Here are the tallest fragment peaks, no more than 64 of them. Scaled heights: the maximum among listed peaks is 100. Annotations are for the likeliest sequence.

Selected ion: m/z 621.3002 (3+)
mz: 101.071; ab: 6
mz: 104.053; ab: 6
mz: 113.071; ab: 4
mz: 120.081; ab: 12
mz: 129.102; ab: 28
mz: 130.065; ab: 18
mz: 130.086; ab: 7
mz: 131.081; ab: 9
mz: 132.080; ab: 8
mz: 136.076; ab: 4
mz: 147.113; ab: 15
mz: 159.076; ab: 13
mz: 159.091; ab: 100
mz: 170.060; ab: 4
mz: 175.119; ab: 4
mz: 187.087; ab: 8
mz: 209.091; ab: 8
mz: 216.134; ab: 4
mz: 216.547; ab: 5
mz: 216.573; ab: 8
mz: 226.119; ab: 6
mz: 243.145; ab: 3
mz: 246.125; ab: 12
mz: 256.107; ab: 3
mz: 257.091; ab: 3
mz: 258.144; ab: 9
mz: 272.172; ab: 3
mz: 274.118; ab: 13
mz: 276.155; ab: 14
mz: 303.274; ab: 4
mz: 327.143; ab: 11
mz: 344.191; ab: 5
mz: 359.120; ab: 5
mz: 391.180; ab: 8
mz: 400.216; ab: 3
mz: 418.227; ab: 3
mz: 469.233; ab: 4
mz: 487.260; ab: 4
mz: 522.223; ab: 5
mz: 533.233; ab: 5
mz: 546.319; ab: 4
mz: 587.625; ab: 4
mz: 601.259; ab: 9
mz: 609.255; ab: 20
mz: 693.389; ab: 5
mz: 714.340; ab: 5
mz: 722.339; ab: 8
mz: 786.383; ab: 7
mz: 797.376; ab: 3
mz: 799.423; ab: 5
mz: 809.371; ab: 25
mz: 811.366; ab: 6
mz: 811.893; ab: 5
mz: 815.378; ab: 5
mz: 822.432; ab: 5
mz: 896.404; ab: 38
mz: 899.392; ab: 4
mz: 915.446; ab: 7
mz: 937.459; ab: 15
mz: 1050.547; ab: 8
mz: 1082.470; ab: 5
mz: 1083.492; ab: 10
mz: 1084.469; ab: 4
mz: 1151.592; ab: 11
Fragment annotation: y_1 at 175.119; y_2 at 272.172; y_4 at 487.260; y_7 at 786.383; b_2 at 216.134; b_3 at 344.191; y_14-NH3^2 at 815.378; immonium Q at 101.071; immonium M at 104.053; immonium F at 120.081
Peptide candidates:
* SKQPLDFMEGNQNTPR: 90%
Molecular formula: C78H124N24O27S | Calculated mass: 1860.8788 Da | Error: -0.0 ppm | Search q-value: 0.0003 | From protein: Inactive phospholipase C-like protein 1 (PLCL1, Q15111) | Species: Homo sapiens | Precursor neutral mass: 1860.879 Da
Another precursor seems to contribute: ASWSSLSMDEK (2+), giving y_1 at 147.113; b_2 at 159.076; y_2 at 276.155; y_3 at 391.180; y_4 at 522.223; y_5 at 609.255; y_6 at 722.339; y_7 at 809.371; y_8 at 896.404

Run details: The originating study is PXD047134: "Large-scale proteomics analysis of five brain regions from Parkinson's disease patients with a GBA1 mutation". The sample under study is from Homo sapiens. Recorded for this sample: material: brain tissue; clinical group: control. Digestion of the proteins employed trypsin. Instrument: Q Exactive HF (fragmentation by HCD).